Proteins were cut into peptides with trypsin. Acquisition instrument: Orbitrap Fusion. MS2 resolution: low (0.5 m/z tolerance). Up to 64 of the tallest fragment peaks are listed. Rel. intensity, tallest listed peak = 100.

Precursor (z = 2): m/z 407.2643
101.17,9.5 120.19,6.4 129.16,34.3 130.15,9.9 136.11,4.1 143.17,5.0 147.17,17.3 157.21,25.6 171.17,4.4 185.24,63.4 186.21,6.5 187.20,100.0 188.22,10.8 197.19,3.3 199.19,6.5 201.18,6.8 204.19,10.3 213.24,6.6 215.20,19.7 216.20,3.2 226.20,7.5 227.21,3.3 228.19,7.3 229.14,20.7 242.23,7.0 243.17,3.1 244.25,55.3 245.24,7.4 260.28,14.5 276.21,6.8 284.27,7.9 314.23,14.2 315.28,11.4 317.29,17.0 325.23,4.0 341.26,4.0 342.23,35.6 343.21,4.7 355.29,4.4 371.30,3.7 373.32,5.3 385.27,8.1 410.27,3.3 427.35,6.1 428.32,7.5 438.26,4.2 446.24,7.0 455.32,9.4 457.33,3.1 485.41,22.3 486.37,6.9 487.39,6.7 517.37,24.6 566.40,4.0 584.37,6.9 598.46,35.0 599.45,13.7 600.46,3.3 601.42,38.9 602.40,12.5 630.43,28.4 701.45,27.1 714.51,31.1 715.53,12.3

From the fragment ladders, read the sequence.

The precursor, m/z 407.2643 with charge state 2+, has neutral mass 812.514 Da.

We read the y series from the C-terminus, starting from water plus a proton (19.018):
y1 147.17: +128.15 = K/Q
y2 260.28: +113.11 = L/I
y3 373.32: +113.04 = L/I
y5 601.42: +228.10 = a gap that may be D + L/I, or E + V, or M + P, or N + N (this step gives no order)
y6 714.51: +113.09 = L/I
Delta mass, final y ion to intact peptide (MH+): 99.01 = V

Result: VL<228.10>LL(K/Q), incomplete where a mass is shown. Any L could be I.

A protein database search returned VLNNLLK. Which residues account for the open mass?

228.10 Da is NN, whose residues add up to 228.086.
Calculated mass 812.512 Da; observed 812.514 Da.

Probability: 99%
Peak annotations:
  147.17 y1
  260.28 y2
  373.32 y3
  244.25 y4^2
  601.42 y5
  714.51 y6
  213.24 b2
  129.16 y1-H2O
  242.23 y2-H2O
  355.29 y3-H2O
  584.37 y5-NH3
  185.24 a2
  602.40 y5 13C
  715.53 y6 13C